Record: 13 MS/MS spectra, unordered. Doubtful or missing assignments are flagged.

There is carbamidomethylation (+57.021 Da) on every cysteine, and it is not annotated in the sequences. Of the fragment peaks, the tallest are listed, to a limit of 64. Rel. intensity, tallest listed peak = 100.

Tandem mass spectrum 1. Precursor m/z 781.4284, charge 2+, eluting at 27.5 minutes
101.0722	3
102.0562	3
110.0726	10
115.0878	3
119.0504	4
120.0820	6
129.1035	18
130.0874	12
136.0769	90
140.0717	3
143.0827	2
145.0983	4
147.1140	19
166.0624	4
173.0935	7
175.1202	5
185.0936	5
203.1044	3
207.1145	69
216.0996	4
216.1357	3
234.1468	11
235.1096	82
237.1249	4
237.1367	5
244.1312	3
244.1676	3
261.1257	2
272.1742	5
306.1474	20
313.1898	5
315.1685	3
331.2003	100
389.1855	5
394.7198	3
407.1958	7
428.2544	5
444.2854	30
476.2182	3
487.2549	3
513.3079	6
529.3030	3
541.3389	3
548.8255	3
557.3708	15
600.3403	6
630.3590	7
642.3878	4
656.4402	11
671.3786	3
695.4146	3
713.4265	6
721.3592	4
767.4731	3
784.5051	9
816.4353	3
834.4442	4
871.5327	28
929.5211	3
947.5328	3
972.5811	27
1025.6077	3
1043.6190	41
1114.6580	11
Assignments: 331.2003: y3, 136.0769: imm(Y), 235.1096: int YA, 207.1145: int YA-CO, 1043.6190: y10, 444.2854: y4, 871.5327: y8, 972.5811: y9, 306.1474: int YAA, 147.1140: y1, 129.1035: y1-H2O, 557.3708: y5, 130.0874: y1-NH3, 656.4402: y6, 1114.6580: y11, 234.1468: y2, 784.5051: y7, 173.0935: int AT, 630.3590: y12-H2O++, 407.1958: int YAAT, 513.3079: y10-H2O++, 313.1898: y3-H2O, 428.2544: int SQVL, 185.0936: int PS, 216.0996: int SQ, 145.0983: int AT-CO, 101.0722: imm(Q), 1025.6077: y10-H2O, 115.0878: int AA-CO, 548.8255: y11-H2O++, 315.1685: int SQV, 244.1312: int AAT, 767.4731: y7-NH3, 216.1357: y2-H2O, 143.0827: int AA
Likeliest peptide: [Acetyl]-GGKYAATSQVLLPSK
Match confidence: 0.75
Could also be: GGK[Acetyl]YAATSQVLLPSK (0.15)
Localization is not certain.

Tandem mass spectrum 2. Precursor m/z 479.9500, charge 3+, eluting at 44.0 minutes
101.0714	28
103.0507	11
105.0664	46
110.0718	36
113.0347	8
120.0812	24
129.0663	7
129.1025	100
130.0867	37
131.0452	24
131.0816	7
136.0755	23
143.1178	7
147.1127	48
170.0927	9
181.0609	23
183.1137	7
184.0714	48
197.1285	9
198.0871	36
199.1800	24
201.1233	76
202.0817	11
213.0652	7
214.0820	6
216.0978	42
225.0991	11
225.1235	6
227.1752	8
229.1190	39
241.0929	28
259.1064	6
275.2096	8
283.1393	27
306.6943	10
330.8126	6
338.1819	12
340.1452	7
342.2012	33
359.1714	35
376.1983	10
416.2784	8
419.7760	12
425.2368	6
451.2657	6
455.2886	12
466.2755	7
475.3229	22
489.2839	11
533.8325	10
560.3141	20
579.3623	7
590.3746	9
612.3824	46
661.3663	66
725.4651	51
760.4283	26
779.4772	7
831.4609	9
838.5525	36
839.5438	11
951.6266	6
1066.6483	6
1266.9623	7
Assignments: 129.1025: y1-H2O, 725.4651: y6, 147.1127: y1, 612.3824: y5, 130.0867: y1-NH3, 110.0718: imm(H), 838.5525: y7, 342.2012: int LDI, 241.0929: b2-H2O, 101.0714: imm(Q), 131.0452: b1, 475.3229: y4, 455.2886: int LDII, 419.7760: y7++, 338.1819: int IHS, 103.0507: a1, 533.8325: y9++, 306.6943: y5++, 590.3746: y10++, 275.2096: y2, 466.2755: int HSLK, 951.6266: y8, 259.1064: b2, 1066.6483: y9, 451.2657: int IIHS
Likeliest peptide: [Carbamyl]-SQLDIIIHSLKK
Match confidence: 0.90
Could also be: -
Formula: C64H112N18O19; Precursor error: -4.8 ppm; Source protein: X-ray repair cross-complementing protein 5 (XRCC5, P13010); Location: 145-156

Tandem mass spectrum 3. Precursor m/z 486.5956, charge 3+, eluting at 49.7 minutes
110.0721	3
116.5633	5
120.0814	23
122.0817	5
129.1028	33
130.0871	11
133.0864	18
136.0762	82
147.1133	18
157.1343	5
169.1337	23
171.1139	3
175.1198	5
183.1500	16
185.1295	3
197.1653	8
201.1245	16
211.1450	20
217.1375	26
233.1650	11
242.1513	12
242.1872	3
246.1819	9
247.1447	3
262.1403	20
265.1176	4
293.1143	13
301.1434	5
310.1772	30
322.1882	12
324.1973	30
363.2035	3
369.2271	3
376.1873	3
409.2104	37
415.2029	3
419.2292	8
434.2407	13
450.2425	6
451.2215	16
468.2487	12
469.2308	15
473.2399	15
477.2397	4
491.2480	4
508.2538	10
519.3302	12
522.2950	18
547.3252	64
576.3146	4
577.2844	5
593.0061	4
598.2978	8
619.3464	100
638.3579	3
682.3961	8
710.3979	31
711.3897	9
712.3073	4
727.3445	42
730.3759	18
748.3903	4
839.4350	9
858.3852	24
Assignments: 619.3464: y5, 136.0762: imm(Y), 547.3252: b5, 409.2104: y3, 129.1028: y1-H2O, 310.1772: y5++, 120.0814: imm(F), 262.1403: y2, 211.1450: int PL, 730.3759: y6-H2O, 147.1133: y1, 522.2950: y4, 183.1500: int PL-CO, 473.2399: int PLFD, 434.2407: b4, 293.1143: int YQ[Deamidated], 519.3302: a5, 130.0871: y1-NH3, 839.4350: b7, 419.2292: int YAAL, 157.1343: int AL-CO, 477.2397: int ALYQ[Deamidated], 265.1176: int YQ[Deamidated]-CO, 748.3903: y6, 363.2035: b3, 185.1295: int AL, 376.1873: int LFD
Likeliest peptide: KYAALYQ[Deamidated]PLFDK
Match confidence: 0.99
Could also be: -
Formula: C71H104N14O19; Precursor error: +3.3 ppm; Source protein: Nucleosome assembly protein 1-like 4 (NAP1L4, Q99733); Location: 94-105

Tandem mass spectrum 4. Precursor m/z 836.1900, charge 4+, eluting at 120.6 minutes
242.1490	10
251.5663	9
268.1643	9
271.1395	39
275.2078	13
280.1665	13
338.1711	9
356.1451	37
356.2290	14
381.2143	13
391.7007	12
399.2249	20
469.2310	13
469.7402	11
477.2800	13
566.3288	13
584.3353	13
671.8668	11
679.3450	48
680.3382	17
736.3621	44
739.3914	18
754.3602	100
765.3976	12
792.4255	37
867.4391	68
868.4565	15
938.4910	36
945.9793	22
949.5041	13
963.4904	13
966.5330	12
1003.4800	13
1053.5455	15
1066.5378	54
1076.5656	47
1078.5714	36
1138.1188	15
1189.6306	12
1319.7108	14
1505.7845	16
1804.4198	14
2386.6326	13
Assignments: 754.3602: b7, 867.4391: b8, 1066.5378: b10, 679.3450: y6, 1076.5656: y10, 736.3621: b7-H2O, 356.1451: int PEE, 792.4255: y7, 938.4910: b9, 945.9793: y18++, 399.2249: b4, 1138.1188: y22++, 477.2800: y4, 469.2310: int PEEI, 381.2143: b4-H2O, 280.1665: b3-H2O, 275.2078: y2
Likeliest peptide: PVTTPEEIAQVATISANGDKEIGNIISDAMKK at M+1
Match confidence: 0.90
Could also be: -
Formula: C143H242N38O51S; Source protein: 60 kDa heat shock protein, mitochondrial (HSPD1, P10809); Location: 161-192

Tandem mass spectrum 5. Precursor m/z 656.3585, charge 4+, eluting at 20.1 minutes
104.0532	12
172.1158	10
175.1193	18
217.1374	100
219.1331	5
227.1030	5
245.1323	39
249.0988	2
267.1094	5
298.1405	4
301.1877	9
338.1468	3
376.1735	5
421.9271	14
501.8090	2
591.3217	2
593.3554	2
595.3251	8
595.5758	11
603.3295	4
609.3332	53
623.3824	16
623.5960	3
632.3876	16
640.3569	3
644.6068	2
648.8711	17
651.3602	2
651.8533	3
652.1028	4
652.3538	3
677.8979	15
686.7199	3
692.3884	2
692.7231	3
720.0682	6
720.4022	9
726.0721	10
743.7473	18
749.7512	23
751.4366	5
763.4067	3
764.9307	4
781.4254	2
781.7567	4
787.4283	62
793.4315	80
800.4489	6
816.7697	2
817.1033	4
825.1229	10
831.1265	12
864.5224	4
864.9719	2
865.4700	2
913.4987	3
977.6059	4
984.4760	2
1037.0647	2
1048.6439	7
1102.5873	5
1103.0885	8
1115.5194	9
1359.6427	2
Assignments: 217.1374: a2, 793.4315: y21+++, 245.1323: b2, 749.7512: y20+++, 175.1193: y1, 632.3876: y11++, 623.3824: y11-H2O++, 421.9271: y11+++, 831.1265: y22+++, 104.0532: imm(M), 595.5758: y21++++ isotope, 726.0721: y19+++, 595.3251: y21++++, 376.1735: b3, 817.1033: b22+++ isotope, 652.1028: precursor-NH3++++, 623.5960: y22++++, 652.3538: precursor-NH3++++ isotope, 692.7231: y18+++ isotope, 651.8533: precursor-H2O++++, 816.7697: b22+++, 692.3884: y18+++, 1359.6427: b12
Likeliest peptide: MIMATNRPDTLDPALLRPGRLDR
Match confidence: 0.90
Could also be: -
Formula: C111H192N36O33S2; Precursor error: +5.9 ppm; Source protein: 26S proteasome regulatory subunit 10B (PSMC6, P62333); Location: 275-297

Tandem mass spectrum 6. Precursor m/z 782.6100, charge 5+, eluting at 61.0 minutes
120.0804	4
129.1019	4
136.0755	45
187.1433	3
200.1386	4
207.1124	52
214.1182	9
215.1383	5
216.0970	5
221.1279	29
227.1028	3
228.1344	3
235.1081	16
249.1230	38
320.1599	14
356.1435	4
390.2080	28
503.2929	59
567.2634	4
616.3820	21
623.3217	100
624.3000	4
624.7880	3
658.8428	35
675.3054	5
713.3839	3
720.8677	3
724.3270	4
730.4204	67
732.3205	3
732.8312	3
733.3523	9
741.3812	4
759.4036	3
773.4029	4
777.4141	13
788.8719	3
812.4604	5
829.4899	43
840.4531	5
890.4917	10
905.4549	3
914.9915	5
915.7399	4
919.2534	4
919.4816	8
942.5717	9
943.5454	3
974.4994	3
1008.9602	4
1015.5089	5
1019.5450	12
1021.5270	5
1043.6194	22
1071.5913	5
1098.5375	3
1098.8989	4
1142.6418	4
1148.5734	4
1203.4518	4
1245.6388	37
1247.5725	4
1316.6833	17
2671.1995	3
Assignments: 730.4204: y6, 503.2929: y4, 207.1124: a2, 136.0755: imm(Y), 829.4899: y7, 1245.6388: b34+++, 390.2080: y3, 1043.6194: y9, 616.3820: y5, 235.1081: b2, 214.1182: int VN, 942.5717: y8, 215.1383: int TI, 216.0970: int TN, 812.4604: y7-NH3, 200.1386: int LN-CO, 120.0804: imm(F), 187.1433: int TI-CO, 732.8312: b13-H2O++, 713.3839: y6-NH3, 228.1344: int LN
Likeliest peptide: AYTN[Deamidated]FDAERDALNIETAIKTKGVDEVTIVNILTNR
Match confidence: 0.45
Could also be: AYTNFDAERDALN[Deamidated]IETAIKTKGVDEVTIVNILTNR (0.40)
Localization is not certain.
Source protein: Annexin A2 (ANXA2, P07355); Location: 29-63

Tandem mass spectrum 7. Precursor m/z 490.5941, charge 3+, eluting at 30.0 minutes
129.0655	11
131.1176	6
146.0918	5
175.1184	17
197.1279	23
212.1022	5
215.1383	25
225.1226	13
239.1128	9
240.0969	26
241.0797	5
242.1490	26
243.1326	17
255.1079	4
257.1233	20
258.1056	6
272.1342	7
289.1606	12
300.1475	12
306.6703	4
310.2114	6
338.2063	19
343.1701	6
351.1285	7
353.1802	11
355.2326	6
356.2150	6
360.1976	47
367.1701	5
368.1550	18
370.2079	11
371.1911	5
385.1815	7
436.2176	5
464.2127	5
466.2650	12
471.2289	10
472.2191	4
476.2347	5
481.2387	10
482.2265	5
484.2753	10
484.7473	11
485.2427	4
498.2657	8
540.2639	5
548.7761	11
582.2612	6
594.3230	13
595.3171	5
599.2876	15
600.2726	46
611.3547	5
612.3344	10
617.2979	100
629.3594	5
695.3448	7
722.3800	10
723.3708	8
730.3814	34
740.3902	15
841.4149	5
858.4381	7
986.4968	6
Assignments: 617.2979: y5, 360.1976: y3, 600.2726: y5-NH3, 730.3814: y6, 242.1490: int LQ, 240.0969: int QE-H2O, 215.1383: a2, 257.1233: int QQ, 338.2063: b3-H2O, 175.1184: y1, 243.1326: b2, 599.2876: y5-H2O, 740.3902: b6, 225.1226: b2-H2O, 594.3230: b5-H2O, 466.2650: b4-H2O, 300.1475: y5-H2O++, 289.1606: y2, 353.1802: int LQE-H2O, 370.2079: int LQQ, 484.7473: y8-H2O++, 548.7761: y9-H2O++, 484.2753: b4, 612.3344: b5, 471.2289: y4-H2O, 722.3800: b6-H2O, 498.2657: int LQQQ, 723.3708: b6-NH3, 272.1342: y2-NH3, 858.4381: y7, 385.1815: int QQQ, 986.4968: y8, 355.2326: int LLQ, 258.1056: int QE, 343.1701: y3-NH3, 356.2150: b3, 371.1911: int LQE, 841.4149: y7-NH3, 485.2427: y8-NH3++
Likeliest peptide: ELLQQQLQEANR
Match confidence: 0.99
Could also be: -
Formula: C61H104N20O22; Precursor error: -2.0 ppm; Source protein: GA-binding protein subunit beta-2 (GABPB2, Q8TAK5); Location: 355-366

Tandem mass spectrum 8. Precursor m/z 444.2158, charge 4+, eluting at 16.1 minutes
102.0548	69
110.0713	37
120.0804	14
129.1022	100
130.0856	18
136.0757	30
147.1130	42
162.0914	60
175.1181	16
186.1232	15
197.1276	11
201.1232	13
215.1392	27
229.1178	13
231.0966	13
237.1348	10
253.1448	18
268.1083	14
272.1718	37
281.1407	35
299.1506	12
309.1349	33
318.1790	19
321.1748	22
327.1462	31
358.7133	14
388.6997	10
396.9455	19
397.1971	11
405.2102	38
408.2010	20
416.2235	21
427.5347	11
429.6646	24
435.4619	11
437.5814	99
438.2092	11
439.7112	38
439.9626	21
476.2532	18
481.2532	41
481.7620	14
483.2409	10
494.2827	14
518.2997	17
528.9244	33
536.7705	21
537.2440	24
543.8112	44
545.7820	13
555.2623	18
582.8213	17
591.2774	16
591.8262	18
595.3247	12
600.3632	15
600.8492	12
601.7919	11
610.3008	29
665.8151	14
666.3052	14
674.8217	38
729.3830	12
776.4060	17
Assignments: 129.1022: y1-H2O, 102.0548: imm(E), 162.0914: a1, 147.1130: y1, 481.2532: y10++, 439.7112: precursor-H2O++++, 674.8217: y13++, 405.2102: y4, 110.0713: imm(H), 309.1349: b2-H2O, 528.9244: y15+++, 327.1462: b2, 610.3008: y12++, 537.2440: b4-H2O, 321.1748: y10+++, 439.9626: precursor-NH3++++, 536.7705: y11-H2O++, 408.2010: b3-H2O, 318.1790: y3, 396.9455: y15++++, 130.0856: y1-NH3, 555.2623: b4, 476.2532: y5, 591.2774: y6, 186.1232: int GK, 120.0804: imm(F), 665.8151: y13-H2O++, 666.3052: y13-NH3++, 545.7820: y11++, 229.1178: int VE, 201.1232: int VE-CO, 299.1506: a2, 601.7919: y12-NH3++, 397.1971: y15++++ isotope, 483.2409: y14+++, 237.1348: int HV, 388.6997: y8++
Likeliest peptide: [Acetyl]-FHVEEEGKGKDASGNK
Match confidence: 0.99
Could also be: -
Formula: C75H116N22O28; Precursor error: +0.6 ppm; Source protein: Phosphoglycerate kinase 1 (PGK1, P00558); Location: 124-139

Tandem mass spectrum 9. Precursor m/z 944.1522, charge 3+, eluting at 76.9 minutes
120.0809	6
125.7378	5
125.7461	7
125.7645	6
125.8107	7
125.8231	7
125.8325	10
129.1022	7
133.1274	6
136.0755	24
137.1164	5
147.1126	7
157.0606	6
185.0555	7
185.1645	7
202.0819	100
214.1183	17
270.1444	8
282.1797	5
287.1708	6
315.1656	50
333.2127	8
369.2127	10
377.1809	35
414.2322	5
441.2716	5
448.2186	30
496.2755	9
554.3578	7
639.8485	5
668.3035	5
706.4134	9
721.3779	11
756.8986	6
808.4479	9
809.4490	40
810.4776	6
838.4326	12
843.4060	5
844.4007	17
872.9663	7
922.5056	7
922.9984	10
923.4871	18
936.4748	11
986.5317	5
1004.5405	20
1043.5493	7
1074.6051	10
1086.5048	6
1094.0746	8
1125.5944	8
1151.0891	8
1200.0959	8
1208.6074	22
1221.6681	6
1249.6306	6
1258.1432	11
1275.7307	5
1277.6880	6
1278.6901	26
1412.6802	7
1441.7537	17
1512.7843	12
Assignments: 202.0819: b2, 315.1656: b3, 136.0755: imm(Y), 1208.6074: y21++, 1004.5405: y9, 1258.1432: y22++, 808.4479: y14++, 706.4134: y6, 496.2755: y4, 1200.0959: y21-NH3++, 333.2127: y3, 1094.0746: y19++, 1151.0891: y20++, 185.0555: b2-NH3, 922.5056: y16++, 1043.5493: y18++, 872.9663: y15++, 147.1126: y1, 129.1022: y1-H2O, 287.1708: a3, 1249.6306: y22-NH3++, 414.2322: b4, 441.2716: int VEVL, 986.5317: y17++
Likeliest peptide: SNLVDNTNQVEVLQRDPNSPLYSVK at M+1
Match confidence: 0.90
Could also be: -
Formula: C121H197N35O43

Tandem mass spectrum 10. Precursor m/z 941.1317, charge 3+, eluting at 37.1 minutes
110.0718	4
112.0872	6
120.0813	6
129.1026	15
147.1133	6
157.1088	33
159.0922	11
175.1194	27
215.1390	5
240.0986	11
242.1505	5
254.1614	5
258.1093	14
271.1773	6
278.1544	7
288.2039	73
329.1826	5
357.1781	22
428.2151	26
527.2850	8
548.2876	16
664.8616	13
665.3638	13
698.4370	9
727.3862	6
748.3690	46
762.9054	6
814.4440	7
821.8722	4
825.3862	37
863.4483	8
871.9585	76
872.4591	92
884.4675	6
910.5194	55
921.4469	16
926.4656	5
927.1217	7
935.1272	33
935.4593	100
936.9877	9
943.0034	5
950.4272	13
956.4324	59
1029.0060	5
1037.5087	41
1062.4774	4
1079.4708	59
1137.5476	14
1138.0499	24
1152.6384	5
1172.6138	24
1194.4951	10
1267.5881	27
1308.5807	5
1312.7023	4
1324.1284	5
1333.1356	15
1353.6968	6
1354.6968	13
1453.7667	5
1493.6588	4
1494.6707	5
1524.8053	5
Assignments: 935.4593: precursor-NH3+++, 872.4591: b14++ isotope, 871.9585: b14++, 288.2039: y2, 956.4324: y15++, 1079.4708: y9, 910.5194: b8, 748.3690: y6, 1037.5087: b17++, 825.3862: y13++, 157.1088: y1-H2O, 935.1272: precursor-H2O+++, 175.1194: y1, 1267.5881: b21++, 1172.6138: b10, 1138.0499: b19++ isotope, 548.2876: y4, 1333.1356: y22++, 1137.5476: b19++, 665.3638: b11++ isotope, 664.8616: b11++, 950.4272: y8, 159.0922: imm(W), 1194.4951: y10, 698.4370: b6, 863.4483: b14-NH3++, 814.4440: b13++, 271.1773: y2-NH3, 120.0813: imm(F), 112.0872: imm(R-NH3), 254.1614: b2, 1494.6707: y12 isotope, 1324.1284: b22++, 1062.4774: y17++, 1493.6588: y12
Likeliest peptide: RPLFLAPDFDRWLDESDAEMELR
Match confidence: 0.99
Could also be: -
Formula: C126H189N33O39S; Precursor error: +6.8 ppm; Source protein: Very-long-chain (3R)-3-hydroxyacyl-CoA dehydratase 3 (HACD3, Q9P035); Location: 99-121

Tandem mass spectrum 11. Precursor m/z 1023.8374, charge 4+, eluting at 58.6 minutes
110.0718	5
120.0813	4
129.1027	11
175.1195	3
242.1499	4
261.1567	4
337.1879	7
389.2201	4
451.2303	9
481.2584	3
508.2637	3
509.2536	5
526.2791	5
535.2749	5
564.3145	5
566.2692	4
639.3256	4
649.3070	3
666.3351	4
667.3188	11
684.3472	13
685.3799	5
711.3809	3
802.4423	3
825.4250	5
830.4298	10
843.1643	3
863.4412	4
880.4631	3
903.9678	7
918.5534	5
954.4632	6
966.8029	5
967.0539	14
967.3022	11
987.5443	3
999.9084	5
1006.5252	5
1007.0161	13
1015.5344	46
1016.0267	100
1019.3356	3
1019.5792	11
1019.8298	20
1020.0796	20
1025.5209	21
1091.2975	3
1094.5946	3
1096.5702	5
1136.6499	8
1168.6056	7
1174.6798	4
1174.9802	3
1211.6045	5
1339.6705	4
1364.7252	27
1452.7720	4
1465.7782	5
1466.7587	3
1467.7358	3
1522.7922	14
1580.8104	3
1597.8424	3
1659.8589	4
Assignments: 1020.0796: precursor-NH3++++ 2nd isotope, 1019.8298: precursor-NH3++++ isotope, 967.0539: b18++, 1019.5792: precursor-NH3++++, 129.1027: y1-H2O, 1136.6499: y30+++, 685.3799: b6, 966.8029: y34++++, 1096.5702: y9, 1211.6045: y10, 918.5534: b25+++, 110.0718: imm(H), 261.1567: y2, 120.0813: imm(F), 1339.6705: y11, 1452.7720: y12, 1019.3356: precursor-H2O++++, 802.4423: y7, 843.1643: b23+++
Likeliest peptide: LDKSQIHDIVLVGGSTRIPKIQKLLQDFFNGKELNK
Match confidence: 0.90
Could also be: -
Formula: C185H307N51O53; Precursor error: +7.6 ppm; Source protein: Heat shock cognate 71 kDa protein (HSPA8, P11142); Location: 326-361
Further peaks fit a co-eluting peptide: QLFHGTPVTIENFLNWK (2+), giving 242.1499: b2, 389.2201: b3, 526.2791: b4, 684.3472: b6, 1094.5946: b10, 1597.8424: b14

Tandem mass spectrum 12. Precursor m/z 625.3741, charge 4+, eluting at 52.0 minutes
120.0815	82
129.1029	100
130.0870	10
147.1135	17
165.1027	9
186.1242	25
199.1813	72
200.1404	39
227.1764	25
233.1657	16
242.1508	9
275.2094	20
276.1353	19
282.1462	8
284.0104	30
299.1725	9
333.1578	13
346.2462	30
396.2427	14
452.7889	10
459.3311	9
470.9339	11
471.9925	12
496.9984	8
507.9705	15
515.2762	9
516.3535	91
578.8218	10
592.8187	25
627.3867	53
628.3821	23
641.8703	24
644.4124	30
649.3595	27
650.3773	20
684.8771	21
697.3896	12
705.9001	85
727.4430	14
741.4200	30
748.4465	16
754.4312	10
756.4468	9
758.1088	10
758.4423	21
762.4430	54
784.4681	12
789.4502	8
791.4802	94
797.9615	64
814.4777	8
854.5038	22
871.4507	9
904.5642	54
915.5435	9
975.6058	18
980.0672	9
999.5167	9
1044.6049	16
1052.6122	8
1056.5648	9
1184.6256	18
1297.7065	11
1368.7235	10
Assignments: 129.1029: y1-H2O, 791.4802: y7, 516.3535: y5, 705.9001: b12++, 120.0815: imm(F), 199.1813: a2, 797.9615: b14++, 762.4430: b13++, 904.5642: y8, 627.3867: y6-NH3, 200.1404: int AK, 644.4124: y6, 346.2462: y3, 186.1242: int GK, 227.1764: b2, 641.8703: b11++, 854.5038: b15++, 758.4423: y20+++ isotope, 275.2094: y2, 276.1353: int FQ, 975.6058: y9, 147.1135: y1, 396.2427: y7++, 333.1578: int FQG, 697.3896: b12-NH3++, 470.9339: b12+++, 130.0870: y1-NH3, 452.7889: y8++, 758.1088: y20+++, 515.2762: int RVMQ, 459.3311: y4, 299.1725: int QGI, 915.5435: y16++, 242.1508: int QL, 980.0672: y17++, 789.4502: b14-NH3++
Likeliest peptide: ILGKQENIRVMQLALFQGIAKK
Match confidence: 0.99
Could also be: -
Formula: C113H196N32O29S; Precursor error: +4.2 ppm; Source protein: Peptidylprolyl isomerase domain and WD repeat-containing protein 1 (PPWD1, Q96BP3); Location: 391-412

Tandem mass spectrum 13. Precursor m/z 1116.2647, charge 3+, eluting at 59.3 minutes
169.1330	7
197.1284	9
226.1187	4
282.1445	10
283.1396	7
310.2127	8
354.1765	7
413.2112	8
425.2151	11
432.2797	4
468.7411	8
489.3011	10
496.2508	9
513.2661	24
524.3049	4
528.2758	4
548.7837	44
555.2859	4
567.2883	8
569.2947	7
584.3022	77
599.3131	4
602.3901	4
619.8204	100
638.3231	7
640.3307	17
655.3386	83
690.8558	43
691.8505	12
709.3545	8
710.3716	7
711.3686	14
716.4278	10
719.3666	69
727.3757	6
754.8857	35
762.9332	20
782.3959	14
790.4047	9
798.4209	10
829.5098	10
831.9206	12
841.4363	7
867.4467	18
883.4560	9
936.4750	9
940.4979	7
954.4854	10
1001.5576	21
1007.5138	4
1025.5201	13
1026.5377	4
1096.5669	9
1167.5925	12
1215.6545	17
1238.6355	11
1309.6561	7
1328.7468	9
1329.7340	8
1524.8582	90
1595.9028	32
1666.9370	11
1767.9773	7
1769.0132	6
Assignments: 1524.8582: y15, 1595.9028: y16, 1001.5576: y10, 762.9332: y15++, 1215.6545: y12, 640.3307: b7, 782.3959: b9, 711.3686: b8, 1025.5201: b12, 1167.5925: b14, 1238.6355: b15, 1666.9370: y17, 282.1445: b3-H2O, 716.4278: y7, 954.4854: b11, 829.5098: y8, 489.3011: y5, 936.4750: b11-H2O, 1328.7468: y13, 883.4560: b10, 1096.5669: b13, 310.2127: int PVL, 1767.9773: y18, 1309.6561: b16, 569.2947: b6, 432.2797: y4, 524.3049: int PVLVD, 602.3901: y6, 1007.5138: b12-H2O
Likeliest peptide: PTTPTAAAATAAAAAAAGAATAAPVLVDGDLNLGSVVK
Match confidence: 0.99
Could also be: -
Formula: C145H244N40O50; Precursor error: -1.7 ppm; Source protein: Cartilage acidic protein 1 (CRTAC1, Q9NQ79); Location: 617-654

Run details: Species: Homo sapiens. Proteolysis: trypsin. Precursor fragmentation: HCD.